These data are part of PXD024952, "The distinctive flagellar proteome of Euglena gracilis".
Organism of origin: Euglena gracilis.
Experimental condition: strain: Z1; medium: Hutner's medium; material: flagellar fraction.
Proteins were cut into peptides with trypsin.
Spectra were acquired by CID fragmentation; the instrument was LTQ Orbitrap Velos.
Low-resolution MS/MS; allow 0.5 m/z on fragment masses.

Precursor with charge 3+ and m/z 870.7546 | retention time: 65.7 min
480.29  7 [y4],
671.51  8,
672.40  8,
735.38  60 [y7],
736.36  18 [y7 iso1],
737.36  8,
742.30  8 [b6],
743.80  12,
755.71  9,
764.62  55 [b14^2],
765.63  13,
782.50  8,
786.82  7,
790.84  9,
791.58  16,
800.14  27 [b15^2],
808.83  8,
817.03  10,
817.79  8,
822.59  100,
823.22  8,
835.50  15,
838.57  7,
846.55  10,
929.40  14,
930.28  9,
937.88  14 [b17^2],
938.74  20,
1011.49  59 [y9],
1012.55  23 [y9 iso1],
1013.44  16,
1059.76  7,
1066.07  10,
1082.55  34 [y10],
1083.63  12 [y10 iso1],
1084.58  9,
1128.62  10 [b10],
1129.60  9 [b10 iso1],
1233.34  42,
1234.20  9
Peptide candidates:
- AYHEQLSVAEITNAAFEPASMMAK selected as M+1 | likely
- AYHEQ[Deamidated]LSVAEITNAAFEPASMMAK | long shot